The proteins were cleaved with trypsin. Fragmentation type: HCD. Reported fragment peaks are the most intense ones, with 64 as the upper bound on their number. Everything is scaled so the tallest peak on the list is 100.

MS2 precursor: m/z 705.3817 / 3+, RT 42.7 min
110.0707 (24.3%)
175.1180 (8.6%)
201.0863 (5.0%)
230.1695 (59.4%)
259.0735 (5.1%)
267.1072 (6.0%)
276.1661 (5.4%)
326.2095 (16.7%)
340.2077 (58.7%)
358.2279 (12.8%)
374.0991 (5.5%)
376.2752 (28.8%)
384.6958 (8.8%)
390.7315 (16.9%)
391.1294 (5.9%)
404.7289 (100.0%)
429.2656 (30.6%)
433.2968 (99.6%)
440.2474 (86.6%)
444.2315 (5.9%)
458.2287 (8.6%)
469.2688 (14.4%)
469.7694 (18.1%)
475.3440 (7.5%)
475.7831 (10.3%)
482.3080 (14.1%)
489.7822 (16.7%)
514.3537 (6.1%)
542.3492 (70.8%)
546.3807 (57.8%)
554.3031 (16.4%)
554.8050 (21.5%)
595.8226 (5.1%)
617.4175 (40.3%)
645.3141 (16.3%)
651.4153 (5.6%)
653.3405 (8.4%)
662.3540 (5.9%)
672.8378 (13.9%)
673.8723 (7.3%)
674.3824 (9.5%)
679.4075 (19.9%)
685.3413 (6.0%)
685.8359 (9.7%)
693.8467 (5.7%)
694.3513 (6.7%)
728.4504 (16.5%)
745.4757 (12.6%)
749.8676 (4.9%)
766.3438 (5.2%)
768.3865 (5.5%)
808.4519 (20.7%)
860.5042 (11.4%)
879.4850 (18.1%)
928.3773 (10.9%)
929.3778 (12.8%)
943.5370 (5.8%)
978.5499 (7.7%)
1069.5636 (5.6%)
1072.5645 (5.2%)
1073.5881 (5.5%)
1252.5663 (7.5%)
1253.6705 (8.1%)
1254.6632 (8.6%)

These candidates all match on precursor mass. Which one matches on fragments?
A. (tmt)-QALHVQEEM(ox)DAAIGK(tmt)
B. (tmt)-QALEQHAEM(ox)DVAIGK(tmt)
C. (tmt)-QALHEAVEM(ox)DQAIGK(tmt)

C. Matched b and y ions stand at 9 for A, 10 for B and 18 for C.

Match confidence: 0.99
Peak labels:
y1: 376.2752
y2: 433.2968
y3: 546.3807
y4: 617.4175
y5: 745.4757
y6: 860.5042
b1: 358.2279
b2: 429.2656
b3: 542.3492
b4: 679.4075
b4^2: 340.2077
b5: 808.4519
b5^2: 404.7289
b6: 879.4850
b6^2: 440.2474
b7: 978.5499
b7^2: 489.7822
b8^2: 554.3031
y5-17: 728.4504
y7-64: 943.5370
a3: 514.3537
a4: 651.4153
EA internal: 201.0863
HE internal: 267.1072
M(ox)DQ internal: 391.1294
immonium H: 110.0707
whole tag: 230.1695
b8^2+i: 554.8050